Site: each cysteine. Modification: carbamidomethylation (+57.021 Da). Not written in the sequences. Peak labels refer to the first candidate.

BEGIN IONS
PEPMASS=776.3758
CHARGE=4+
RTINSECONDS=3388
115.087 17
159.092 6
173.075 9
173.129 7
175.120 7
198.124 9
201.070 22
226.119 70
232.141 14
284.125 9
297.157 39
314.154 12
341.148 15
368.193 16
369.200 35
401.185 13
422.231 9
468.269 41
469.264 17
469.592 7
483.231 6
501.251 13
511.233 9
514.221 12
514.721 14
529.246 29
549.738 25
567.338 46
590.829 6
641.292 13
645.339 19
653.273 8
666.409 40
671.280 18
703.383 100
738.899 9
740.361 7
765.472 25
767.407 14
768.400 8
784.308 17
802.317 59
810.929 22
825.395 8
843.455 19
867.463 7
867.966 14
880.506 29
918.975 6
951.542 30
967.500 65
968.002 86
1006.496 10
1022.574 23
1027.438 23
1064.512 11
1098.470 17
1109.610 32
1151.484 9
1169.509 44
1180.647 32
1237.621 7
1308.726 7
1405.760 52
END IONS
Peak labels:
y1: 175.120
y2: 232.141
y3: 369.200
y4: 468.269
y5: 567.338
y6: 666.409
y7: 765.472
y8: 880.506
y9: 951.542
y10: 1022.574
y11: 1109.610
y12: 1180.647
y12^2: 590.829
y13: 1308.726
y14: 1405.760
y14^2: 703.383
y14^3: 469.264
y15^2: 738.899
y16^2: 767.407
y17^2: 810.929
y18^2: 867.463
b3: 284.125
int. PQ-CO: 198.124
int. PQ: 226.119
int. PQA: 297.157
int. PQAA: 368.193
immonium W: 159.092
y18^2 13C: 867.966
Top candidate: PADSGWMPQAAPCLSGAPQASAADVVVVHGR
Confidence: 0.98
Modified residues: only the fixed ones; Monoisotopic mass: 3101.4811 Da; Share of listed intensity explained: 53%; From protein: 3-ketoacyl-CoA thiolase, peroxisomal (ACAA1, P09110); Measured neutral mass: 3101.474 Da; Residues whose order the peaks leave open: P1-D3, S4-C13

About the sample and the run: Sample organism: Homo sapiens. Fragmentation | HCD.